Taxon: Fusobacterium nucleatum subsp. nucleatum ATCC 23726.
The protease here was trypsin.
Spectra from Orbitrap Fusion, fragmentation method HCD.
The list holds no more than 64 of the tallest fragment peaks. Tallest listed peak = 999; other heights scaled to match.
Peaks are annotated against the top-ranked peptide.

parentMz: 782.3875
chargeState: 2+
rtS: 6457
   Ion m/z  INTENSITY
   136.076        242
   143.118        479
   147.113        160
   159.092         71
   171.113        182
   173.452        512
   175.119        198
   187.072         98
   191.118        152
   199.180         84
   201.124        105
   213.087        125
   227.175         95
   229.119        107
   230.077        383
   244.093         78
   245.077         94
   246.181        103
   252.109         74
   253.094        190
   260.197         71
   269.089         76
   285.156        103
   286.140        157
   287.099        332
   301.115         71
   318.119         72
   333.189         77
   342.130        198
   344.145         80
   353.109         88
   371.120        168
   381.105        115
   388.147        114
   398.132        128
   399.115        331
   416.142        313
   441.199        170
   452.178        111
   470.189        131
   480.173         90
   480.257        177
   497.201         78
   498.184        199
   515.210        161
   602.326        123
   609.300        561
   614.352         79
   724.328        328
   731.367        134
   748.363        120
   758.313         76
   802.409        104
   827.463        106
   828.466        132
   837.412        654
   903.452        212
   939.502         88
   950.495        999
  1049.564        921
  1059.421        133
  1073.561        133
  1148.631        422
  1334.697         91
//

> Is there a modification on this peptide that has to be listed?
None.

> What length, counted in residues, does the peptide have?
14 residues long.

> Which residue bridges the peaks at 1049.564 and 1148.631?
The residue mass of valine (V) is 99.068, which matches the gap of 99.067.

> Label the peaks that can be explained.
175.119 -> y1 +R; 333.189 -> y3 +TG; 480.257 -> y4 +F; 609.300 -> y5 +E; 724.328 -> y6 +D; 837.412 -> y7 +I; 950.495 -> y8 +I; 1049.564 -> y9 +V; 1148.631 -> y10 +V; 1334.697 -> y12 +GE; 230.077 -> b2 +DN; 287.099 -> b3 +G; 416.142 -> b4 +E; 515.210 -> b5 +V; 269.089 -> b3-H2O; 398.132 -> b4-H2O; 399.115 -> b4-NH3; 497.201 -> b5-H2O; 498.184 -> b5-NH3; 388.147 -> a4; 187.072 -> int. GE; 199.180 -> int. II-CO; 201.124 -> int. EV-CO; 227.175 -> int. II; 229.119 -> int. EV; 245.077 -> int. DE; 286.140 -> int. GEV; 301.115 -> int. NGE

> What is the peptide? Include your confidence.
DNGEVVIIDEFTGR, 0.99

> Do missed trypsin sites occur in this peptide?
Missed cleavages: none.

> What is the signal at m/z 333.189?
For m/z 333.189, the assignment is y3: the last 3 residues (TGR), charge 1+.

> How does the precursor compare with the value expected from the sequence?
Expected m/z 782.3861; deviation +1.8 ppm.

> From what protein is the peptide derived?
Protein translocase subunit SecA (secA, Q8RI93), residues 334 to 347.